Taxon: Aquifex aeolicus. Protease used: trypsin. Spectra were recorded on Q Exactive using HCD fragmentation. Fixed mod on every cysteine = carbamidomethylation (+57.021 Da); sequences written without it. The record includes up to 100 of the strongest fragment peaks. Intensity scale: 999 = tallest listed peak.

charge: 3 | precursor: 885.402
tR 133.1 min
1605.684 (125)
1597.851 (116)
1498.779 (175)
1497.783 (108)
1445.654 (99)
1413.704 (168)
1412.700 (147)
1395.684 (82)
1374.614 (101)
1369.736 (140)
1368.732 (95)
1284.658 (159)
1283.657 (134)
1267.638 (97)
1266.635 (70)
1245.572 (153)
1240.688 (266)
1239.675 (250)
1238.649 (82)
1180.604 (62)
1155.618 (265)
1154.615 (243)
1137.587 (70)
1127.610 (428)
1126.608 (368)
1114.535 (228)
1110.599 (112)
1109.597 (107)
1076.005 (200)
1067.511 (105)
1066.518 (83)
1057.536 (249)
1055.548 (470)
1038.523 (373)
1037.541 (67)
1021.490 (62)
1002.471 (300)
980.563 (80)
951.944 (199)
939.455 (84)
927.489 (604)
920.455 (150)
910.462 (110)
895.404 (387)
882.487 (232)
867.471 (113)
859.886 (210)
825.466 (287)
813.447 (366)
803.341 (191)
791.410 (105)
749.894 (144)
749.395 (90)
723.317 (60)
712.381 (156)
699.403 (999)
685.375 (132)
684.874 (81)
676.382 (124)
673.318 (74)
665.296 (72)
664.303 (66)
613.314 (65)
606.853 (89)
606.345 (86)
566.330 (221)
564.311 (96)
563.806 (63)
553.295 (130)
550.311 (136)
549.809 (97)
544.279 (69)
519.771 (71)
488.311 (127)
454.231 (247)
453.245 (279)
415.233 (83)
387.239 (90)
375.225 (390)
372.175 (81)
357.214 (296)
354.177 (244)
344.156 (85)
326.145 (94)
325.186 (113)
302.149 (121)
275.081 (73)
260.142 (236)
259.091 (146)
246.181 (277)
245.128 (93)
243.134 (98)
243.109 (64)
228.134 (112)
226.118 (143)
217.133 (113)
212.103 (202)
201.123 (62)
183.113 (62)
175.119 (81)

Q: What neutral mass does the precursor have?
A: Result 2653.184 Da; calc: (m/z − 1.00728) × 3.

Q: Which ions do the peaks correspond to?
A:
175.119 → y1+ +R
676.382 → y6+
791.410 → y7+ +D
920.455 → y8+ +E
1114.535 → y10+ +GH
1245.572 → y11+ +M
1374.614 → y12+ +E
1445.654 → y13+ +A
1605.684 → y14+ +C
803.341 → y14++
859.886 → y15++ +L
895.404 → y16++ +A
951.944 → y17++ +I
1002.471 → y18++ +T
1076.005 → y19++ +F
344.156 → b4+
212.103 → b3-H2O+
326.145 → b4-H2O+

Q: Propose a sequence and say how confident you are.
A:
1) AGTNCFTIALCAEMGHEDAMVSLR (confidence 99%)
Further peaks fit a co-eluting peptide: MKPQQVLGPFIEEVQNNPNIEVK/3 at m/z 884.47, with y2+ 246.181, b2+ 260.142, y3+ 375.225, y4+ 488.311, b5+ 613.314, y6+ 699.403, b6+ 712.381, y7+ 813.447, b7+ 825.466, b8+ 882.487, y8+ 927.489, y9+ 1055.548, b10+ 1126.608, y10+ 1154.615, y11+ 1283.657, b12+ 1368.732, y12+ 1412.700, b13+ 1497.783